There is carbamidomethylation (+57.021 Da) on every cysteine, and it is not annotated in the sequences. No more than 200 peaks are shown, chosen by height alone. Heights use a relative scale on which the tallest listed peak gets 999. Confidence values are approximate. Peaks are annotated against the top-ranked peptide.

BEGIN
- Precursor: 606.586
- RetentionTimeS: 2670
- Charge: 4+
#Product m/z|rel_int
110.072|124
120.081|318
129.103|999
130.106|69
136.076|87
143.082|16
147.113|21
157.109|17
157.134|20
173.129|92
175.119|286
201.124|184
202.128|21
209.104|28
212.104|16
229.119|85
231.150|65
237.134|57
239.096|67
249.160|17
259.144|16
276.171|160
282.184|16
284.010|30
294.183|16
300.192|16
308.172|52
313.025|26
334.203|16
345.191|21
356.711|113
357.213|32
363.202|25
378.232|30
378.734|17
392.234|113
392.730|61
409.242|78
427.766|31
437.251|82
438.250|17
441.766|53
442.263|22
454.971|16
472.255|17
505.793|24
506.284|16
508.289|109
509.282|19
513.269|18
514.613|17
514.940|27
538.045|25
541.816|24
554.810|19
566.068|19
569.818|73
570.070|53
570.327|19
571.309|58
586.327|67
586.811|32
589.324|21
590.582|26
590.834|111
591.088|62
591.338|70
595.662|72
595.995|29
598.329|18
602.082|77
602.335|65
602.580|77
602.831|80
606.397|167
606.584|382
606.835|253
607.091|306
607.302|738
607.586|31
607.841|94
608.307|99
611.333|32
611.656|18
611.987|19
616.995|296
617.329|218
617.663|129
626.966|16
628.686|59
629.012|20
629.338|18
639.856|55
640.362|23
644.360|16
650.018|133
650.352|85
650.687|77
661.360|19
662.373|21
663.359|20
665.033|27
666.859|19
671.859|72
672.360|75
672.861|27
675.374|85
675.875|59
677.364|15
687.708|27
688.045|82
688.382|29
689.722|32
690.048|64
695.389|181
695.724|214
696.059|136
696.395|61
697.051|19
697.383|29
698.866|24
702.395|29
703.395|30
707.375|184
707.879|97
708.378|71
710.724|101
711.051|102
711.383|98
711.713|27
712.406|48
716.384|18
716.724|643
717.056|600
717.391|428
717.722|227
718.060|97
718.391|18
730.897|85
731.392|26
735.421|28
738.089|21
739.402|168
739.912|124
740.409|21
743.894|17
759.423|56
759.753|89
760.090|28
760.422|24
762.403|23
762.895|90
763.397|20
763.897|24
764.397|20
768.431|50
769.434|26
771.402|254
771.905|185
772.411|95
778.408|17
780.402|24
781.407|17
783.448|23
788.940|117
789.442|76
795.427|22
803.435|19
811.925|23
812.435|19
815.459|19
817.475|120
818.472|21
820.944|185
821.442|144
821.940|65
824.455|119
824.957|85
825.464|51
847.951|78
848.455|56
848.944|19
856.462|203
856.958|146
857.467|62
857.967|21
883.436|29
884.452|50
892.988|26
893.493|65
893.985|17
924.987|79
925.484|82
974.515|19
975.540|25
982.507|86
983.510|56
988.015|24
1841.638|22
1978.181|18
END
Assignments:
- 175.119: y1 +R
- 513.269: y7²⁺
- 586.811: y8²⁺ +F
- 671.859: y10²⁺ +GI
- 707.375: y11²⁺ +A
- 771.402: y12²⁺ +Q
- 514.613: y12³⁺
- 820.944: y13²⁺ +V
- 856.462: y14²⁺ +A
- 571.309: y14³⁺
- 924.987: y15²⁺ +H
- 616.995: y15³⁺
- 974.515: y16²⁺ +V
- 650.018: y16³⁺
- 687.708: y17³⁺ +I
- 716.724: y18³⁺ +S
- 759.423: y19³⁺ +K
- 276.171: b2 +FK
- 363.202: b3 +S
- 712.406: b6 +IVH
- 356.711: b6²⁺
- 783.448: b7 +A
- 392.234: b7²⁺
- 441.766: b8²⁺ +V
- 505.793: b9²⁺ +Q
- 569.818: b11²⁺ +AG
- 157.109: y1-H2O
- 780.402: y5-NH3
- 639.856: y10-CH4SO²⁺
- 675.374: y11-CH4SO²⁺
- 698.866: y11-NH3²⁺
- 739.402: y12-CH4SO²⁺
- 762.403: y12-H2O²⁺
- 762.895: y12-NH3²⁺
- 788.940: y13-CH4SO²⁺
- 811.925: y13-H2O²⁺
- 824.455: y14-CH4SO²⁺
- 847.951: y14-NH3²⁺
- 892.988: y15-CH4SO²⁺
- 259.144: b2-NH3
- 345.191: b3-H2O
- 695.389: b6-NH3
- 590.582: precursor-CH4SO⁴⁺
- 602.082: precursor-H2O⁴⁺
- 602.335: precursor-NH3⁴⁺
- 606.584: precursor⁴⁺
- 173.129: SI-CO internal
- 201.124: SI internal
- 209.104: HA internal
- 229.119: VE internal
- 237.134: VH internal
- 282.184: SIV-H2O internal
- 300.192: SIV internal
- 308.172: VHA internal
- 437.251: SIVH internal
- 110.072: immonium H
- 120.081: immonium F
- 136.076: immonium Y
- 202.128: SI internal isotope
- 357.213: b6²⁺ isotope
- 606.835: precursor⁴⁺ isotope
- 607.091: precursor⁴⁺ 2nd isotope
- 617.329: y15³⁺ isotope
- 617.663: y15³⁺ 2nd isotope
- 640.362: y10-CH4SO²⁺ isotope
- 650.352: y16³⁺ isotope
- 650.687: y16³⁺ 2nd isotope
- 672.360: y10²⁺ isotope
- 672.861: y10²⁺ 2nd isotope
- 675.875: y11-CH4SO²⁺ isotope
- 696.395: b6-NH3 isotope
- 707.879: y11²⁺ isotope
- 708.378: y11²⁺ 2nd isotope
- 717.056: y18³⁺ isotope
- 717.391: y18³⁺ 2nd isotope
- 717.722: y18³⁺ 3rd isotope
- 759.753: y19³⁺ isotope
- 760.090: y19³⁺ 2nd isotope
- 760.422: y19³⁺ 3rd isotope
- 763.397: y12-NH3²⁺ isotope
- 763.897: y12-NH3²⁺ 2nd isotope
- 764.397: y12-NH3²⁺ 3rd isotope
- 771.905: y12²⁺ isotope
- 772.411: y12²⁺ 2nd isotope
- 781.407: y5-NH3 isotope
- 789.442: y13-CH4SO²⁺ isotope
- 821.442: y13²⁺ isotope
- 821.940: y13²⁺ 2nd isotope
- 824.957: y14-CH4SO²⁺ isotope
- 825.464: y14-CH4SO²⁺ 2nd isotope
- 848.455: y14-NH3²⁺ isotope
- 856.958: y14²⁺ isotope
- 857.467: y14²⁺ 2nd isotope
- 857.967: y14²⁺ 3rd isotope
- 925.484: y15²⁺ isotope
Assignment: FKSIVHAVQAGIFVERM[Oxidation]YRR
How sure: 0.99
Modifications: oxidation on M17 | Molecular formula: C110H175N33O27S | Calculated monoisotopic mass: 2422.3056 Da | Cleavages seen: 14 of 19 | Protein: Dual specificity calcium/calmodulin-dependent 3',5'-cyclic nucleotide phosphodiesterase 1C (PDE1C, Q14123) | Position in protein: 127-146 | Protein's organism: Homo sapiens

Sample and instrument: The sample was sourced from Homo sapiens. Peptides were generated by digestion with trypsin. Fragmented by HCD.